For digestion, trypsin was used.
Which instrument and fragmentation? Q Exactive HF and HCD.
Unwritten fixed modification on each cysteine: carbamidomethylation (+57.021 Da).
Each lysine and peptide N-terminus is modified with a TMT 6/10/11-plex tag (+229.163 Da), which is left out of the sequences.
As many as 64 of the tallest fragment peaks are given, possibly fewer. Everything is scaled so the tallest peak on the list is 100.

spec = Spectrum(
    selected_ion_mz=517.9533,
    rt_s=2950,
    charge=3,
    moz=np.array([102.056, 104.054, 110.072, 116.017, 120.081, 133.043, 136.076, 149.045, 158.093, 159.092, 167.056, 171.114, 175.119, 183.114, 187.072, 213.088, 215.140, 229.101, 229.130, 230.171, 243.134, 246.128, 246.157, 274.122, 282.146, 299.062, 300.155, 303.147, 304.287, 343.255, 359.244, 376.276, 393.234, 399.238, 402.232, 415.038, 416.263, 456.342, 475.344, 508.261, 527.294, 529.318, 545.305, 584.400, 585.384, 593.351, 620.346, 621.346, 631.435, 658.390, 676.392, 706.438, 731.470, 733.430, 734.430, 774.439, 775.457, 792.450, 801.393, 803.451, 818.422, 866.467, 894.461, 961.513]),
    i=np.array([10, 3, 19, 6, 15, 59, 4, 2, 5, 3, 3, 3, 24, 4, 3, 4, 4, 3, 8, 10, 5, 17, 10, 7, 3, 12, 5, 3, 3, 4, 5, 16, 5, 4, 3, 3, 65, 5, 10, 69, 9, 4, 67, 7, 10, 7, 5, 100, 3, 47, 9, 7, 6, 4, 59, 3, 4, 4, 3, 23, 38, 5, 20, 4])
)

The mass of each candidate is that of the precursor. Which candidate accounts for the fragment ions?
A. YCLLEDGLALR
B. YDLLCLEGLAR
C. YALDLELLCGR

B: YDLLCLEGLAR. Matched b and y ions by option: 3 for A, 12 for B and 2 for C.

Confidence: 99%
Marked peaks: [(621.346, "b3"), (508.261, "b2"), (545.305, "y5"), (416.263, "y4"), (133.043, "immonium C(cam)"), (734.430, "b4"), (658.390, "y6"), (818.422, "y7"), (175.119, "y1"), (894.461, "b5"), (246.128, "int LC-CO"), (102.056, "immonium E"), (246.157, "y2"), (230.171, "whole tag"), (527.294, "y5-H2O"), (229.130, "y2-NH3"), (593.351, "a3"), (706.438, "a4"), (274.122, "int LC"), (866.467, "a5"), (158.093, "y1-NH3"), (359.244, "y3"), (393.234, "b1"), (243.134, "int LE"), (300.155, "int LEG"), (399.238, "y4-NH3"), (215.140, "int LE-CO"), (136.076, "immonium Y"), (801.393, "y7-NH3"), (282.146, "int LEG-H2O"), (187.072, "int EG"), (171.114, "int GL")]